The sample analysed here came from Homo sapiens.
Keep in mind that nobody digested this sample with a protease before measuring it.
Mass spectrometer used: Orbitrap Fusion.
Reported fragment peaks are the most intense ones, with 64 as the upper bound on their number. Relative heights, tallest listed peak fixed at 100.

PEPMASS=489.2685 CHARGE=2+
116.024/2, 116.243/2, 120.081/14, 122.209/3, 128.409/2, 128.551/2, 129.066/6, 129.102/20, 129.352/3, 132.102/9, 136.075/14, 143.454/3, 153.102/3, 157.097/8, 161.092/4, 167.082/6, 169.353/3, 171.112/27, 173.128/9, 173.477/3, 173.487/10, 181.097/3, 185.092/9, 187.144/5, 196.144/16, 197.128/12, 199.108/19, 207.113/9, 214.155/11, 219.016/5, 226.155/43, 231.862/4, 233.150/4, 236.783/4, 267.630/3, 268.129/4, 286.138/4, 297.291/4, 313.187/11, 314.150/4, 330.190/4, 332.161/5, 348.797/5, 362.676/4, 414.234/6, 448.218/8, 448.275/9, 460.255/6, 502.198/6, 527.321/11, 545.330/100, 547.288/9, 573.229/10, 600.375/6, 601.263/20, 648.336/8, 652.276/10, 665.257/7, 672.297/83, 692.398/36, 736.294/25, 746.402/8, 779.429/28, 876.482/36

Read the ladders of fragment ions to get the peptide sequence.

A precursor at m/z 489.2685 with charge 2+ means a neutral mass of 976.522 Da.

y series, read from the C-terminus, starting from water plus a proton (19.018):
y1 132.102: +113.084 = L/I
y2 233.150: +101.048 = T
y4 448.275: +215.125 = tentatively K + S, order unknown
y5 545.330: +97.055 = P
y6 692.398: +147.068 = F
y7 779.429: +87.031 = S
y8 876.482: +97.053 = P
Intact peptide (MH+) less the final y ion: 101.05 = T

Reading the b ions from the N-terminus, with a proton (1.007) as the start:
b2 199.108: +198.101 = tentatively P + T, order unknown
b3 286.138: +87.030 = S

These singly charged ions give only part of the sequence: TPSFP<gap 215.125>TL. L is written for L/I.

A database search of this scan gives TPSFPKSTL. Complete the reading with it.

The gap of 215.125 is KS, calculated 215.127.
Peptide mass: 976.523 Da (calculated).

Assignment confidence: confident
Interpreted peaks: y1 132.102; y2 233.150; y4 448.275; y5 545.330; y6 692.398; y7 779.429; y8 876.482; b2 199.108; b3 286.138; y5-H2O 527.321; b2-H2O 181.097; b3-H2O 268.129; a2 171.112; PKS internal 313.187; PSF-H2O internal 314.150; PSF internal 332.161; PKST internal 414.234; SFPK internal 460.255; immonium F 120.081